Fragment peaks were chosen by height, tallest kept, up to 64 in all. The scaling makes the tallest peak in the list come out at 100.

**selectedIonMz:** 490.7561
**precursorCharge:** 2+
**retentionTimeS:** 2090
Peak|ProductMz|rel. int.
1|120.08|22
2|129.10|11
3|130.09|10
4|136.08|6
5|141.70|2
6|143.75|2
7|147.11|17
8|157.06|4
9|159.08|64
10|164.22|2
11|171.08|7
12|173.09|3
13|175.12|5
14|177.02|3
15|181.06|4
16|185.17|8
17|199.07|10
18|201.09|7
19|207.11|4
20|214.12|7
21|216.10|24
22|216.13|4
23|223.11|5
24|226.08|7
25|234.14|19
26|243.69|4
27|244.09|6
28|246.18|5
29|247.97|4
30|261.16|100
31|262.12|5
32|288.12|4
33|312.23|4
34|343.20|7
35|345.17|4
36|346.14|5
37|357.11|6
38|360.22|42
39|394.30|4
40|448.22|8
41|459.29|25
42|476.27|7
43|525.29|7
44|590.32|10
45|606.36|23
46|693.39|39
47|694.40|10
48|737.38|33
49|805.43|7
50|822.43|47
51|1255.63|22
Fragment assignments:
147.11: y1 +K
246.18: y2 +V
360.22: y3 +N
459.29: y4 +V
606.36: y5 +F
693.39: y6 +S
822.43: y7 +E
159.08: b2 +SA
288.12: b3 +E
129.10: y1-H2O
130.09: y1-NH3
343.20: y3-NH3
173.09: int. AE-CO
201.09: int. AE
214.12: int. VN
120.08: immonium F
Proposed peptide: SAESFVNVK (confident, 99%)
Mods: none | Molecular formula: C43H69N11O15 | Theoretical neutral mass: 979.4975 Da | Precursor error: +0.2 ppm | Matched intensity: 48% | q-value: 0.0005 | Protein match: Ras-related protein Rab-35 (RAB35, Q15286) | Protein positions: 92-100 | Taxon: Homo sapiens | Observed mass: 979.498 Da | Peptide ends: one end was not made by the enzyme | Order not shown by the fragments: S1-A2

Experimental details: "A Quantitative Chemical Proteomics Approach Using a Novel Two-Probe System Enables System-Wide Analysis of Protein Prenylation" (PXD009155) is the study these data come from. The study covers Homo sapiens and Mus musculus. Proteolysis was carried out with trypsin. Instrument used: Q Exactive.